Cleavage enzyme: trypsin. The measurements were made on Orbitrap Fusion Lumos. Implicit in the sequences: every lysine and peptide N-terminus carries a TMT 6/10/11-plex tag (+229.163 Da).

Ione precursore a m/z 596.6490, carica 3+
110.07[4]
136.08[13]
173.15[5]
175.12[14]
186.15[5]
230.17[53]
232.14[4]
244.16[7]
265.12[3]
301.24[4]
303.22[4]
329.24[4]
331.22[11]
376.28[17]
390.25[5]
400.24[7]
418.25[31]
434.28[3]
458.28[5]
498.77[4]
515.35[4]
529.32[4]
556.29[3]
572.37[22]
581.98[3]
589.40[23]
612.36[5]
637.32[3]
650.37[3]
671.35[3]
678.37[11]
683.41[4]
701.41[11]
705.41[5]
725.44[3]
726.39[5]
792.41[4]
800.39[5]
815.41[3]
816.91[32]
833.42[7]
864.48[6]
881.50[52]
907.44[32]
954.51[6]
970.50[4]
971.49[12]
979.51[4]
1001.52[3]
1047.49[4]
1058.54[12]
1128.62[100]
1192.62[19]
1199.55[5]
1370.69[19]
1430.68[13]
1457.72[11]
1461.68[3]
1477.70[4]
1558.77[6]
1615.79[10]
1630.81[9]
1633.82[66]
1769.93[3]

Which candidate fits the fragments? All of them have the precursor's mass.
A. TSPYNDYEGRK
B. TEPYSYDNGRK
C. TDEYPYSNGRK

Result: A, TSPYNDYEGRK. Matched b and y ion counts: 13 for A, 5 for B and 5 for C.

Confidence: confident, 99%
Ion assignments: 376.28 is y1 | 589.40 is y3 | 881.50 is y5 | 498.77 is y6^2 | 637.32 is y8^2 | 1370.69 is y9 | 1457.72 is y10 | 331.22 is b1 | 418.25 is b2 | 678.37 is b4 | 792.41 is b5 | 907.44 is b6 | 1199.55 is b8 | 515.35 is y2-NH3 | 572.37 is y3-NH3 | 701.41 is y4-NH3 | 864.48 is y5-NH3 | 979.51 is y6-NH3 | 400.24 is b2-H2O | 303.22 is a1 | 390.25 is a2 | 650.37 is a4 | 136.08 is imm Y | 230.17 is cleaved tag